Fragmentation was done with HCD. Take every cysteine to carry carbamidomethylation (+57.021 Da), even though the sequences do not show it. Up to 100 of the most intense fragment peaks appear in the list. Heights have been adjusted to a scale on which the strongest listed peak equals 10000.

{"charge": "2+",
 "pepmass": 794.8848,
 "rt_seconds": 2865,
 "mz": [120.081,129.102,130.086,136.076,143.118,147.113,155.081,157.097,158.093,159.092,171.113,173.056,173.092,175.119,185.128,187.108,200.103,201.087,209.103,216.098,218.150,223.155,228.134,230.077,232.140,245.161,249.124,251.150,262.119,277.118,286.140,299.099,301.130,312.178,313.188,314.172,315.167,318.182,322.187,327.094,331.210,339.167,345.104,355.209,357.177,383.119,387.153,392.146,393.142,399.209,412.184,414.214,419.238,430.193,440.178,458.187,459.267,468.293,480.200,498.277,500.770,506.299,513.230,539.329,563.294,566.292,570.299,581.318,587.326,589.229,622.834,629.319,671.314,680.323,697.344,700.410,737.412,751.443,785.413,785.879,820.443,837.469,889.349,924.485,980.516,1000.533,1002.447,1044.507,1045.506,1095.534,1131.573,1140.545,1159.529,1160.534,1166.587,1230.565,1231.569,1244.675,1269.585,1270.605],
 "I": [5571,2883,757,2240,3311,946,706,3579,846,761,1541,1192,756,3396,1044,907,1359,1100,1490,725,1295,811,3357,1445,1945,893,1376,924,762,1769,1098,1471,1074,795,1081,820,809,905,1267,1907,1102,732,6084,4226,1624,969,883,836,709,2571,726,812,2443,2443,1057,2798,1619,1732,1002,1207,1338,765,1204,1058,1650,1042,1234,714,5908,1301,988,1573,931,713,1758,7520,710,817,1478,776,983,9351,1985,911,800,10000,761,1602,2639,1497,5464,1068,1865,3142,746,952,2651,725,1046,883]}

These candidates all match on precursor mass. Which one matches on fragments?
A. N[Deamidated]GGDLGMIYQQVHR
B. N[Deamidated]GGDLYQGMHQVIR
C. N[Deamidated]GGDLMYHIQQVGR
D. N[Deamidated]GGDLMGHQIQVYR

C fits best. Ion types: b and y; matched: 10 for A, 9 for B, 19 for C and 12 for D.

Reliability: very strong, 99%
Peaks accounted for:
int(VG-CO)	129.102
immonium Y	136.076
int(VG)	157.097
y1-NH3	158.093
b2	173.056
y1	175.119
int(HI-CO)	223.155
int(QV)	228.134
b3	230.077
y2	232.140
int(HI)	251.150
int(GDL)	286.140
int(YH)	301.130
b4-H2O	327.094
y3	331.210
b4	345.104
int(YHI)	414.214
y7(2+)	419.238
a5	430.193
b5-H2O	440.178
b5	458.187
y4	459.267
y8(2+)	500.770
y9(2+)	566.292
y5-NH3	570.299
y5	587.326
b6	589.229
y10(2+)	622.834
y6	700.410
precursor-H2O(2+)	785.879
y7-NH3	820.443
y7	837.469
b8	889.349
y8	1000.533
y9	1131.573